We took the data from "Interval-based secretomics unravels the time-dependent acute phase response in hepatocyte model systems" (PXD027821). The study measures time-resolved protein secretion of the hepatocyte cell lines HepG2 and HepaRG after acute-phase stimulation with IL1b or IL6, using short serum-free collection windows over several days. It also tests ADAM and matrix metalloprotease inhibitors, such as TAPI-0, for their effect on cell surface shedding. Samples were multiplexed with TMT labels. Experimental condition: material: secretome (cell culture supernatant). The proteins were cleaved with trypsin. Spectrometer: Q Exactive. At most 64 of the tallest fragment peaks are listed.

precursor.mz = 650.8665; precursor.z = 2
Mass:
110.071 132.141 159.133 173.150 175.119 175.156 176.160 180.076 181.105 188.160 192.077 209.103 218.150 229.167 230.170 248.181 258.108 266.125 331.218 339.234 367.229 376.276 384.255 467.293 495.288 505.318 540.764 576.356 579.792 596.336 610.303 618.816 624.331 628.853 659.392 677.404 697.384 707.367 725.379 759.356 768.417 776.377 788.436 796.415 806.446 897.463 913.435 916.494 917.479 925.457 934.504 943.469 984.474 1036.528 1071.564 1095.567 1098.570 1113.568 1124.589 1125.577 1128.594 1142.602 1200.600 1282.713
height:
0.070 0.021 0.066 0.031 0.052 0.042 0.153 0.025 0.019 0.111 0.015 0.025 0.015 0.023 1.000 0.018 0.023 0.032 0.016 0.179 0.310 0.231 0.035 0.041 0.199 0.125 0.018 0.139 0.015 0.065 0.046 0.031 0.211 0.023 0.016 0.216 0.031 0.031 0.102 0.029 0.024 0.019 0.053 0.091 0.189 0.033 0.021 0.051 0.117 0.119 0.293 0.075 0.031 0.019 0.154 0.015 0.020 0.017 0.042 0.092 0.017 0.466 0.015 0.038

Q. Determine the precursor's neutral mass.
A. 1299.718 Da = 2 × (m/z − 1.00728).

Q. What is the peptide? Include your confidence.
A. [TMT6plex]-HQETAEK[TMT6plex] 0.99

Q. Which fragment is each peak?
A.
  376.276 y1+
  505.318 y2+
  576.356 y3+
  677.404 y4+
  806.446 y5+
  934.504 y6+
  367.229 b1+
  495.288 b2+
  624.331 b3+
  725.379 b4+
  796.415 b5+
  925.457 b6+
  659.392 y4-H2O+
  788.436 y5-H2O+
  916.494 y6-H2O+
  917.479 y6-NH3+
  707.367 b4-H2O+
  339.234 a1+
  467.293 a2+
  596.336 a3+
  697.384 a4+
  768.417 a5+
  897.463 a6+
  258.108 QE internal
  110.071 imm. H
  230.170 intact tag

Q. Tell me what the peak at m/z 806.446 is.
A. You are looking at y5+ at m/z 806.446, which corresponds to the last 5 residues (ETAEK), charge 1+.

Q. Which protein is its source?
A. Follistatin-related protein 1 (FSTL1, Q12841), residues 293 to 299.

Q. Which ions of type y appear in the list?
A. y1, y2, y3, y4, y5 and y6.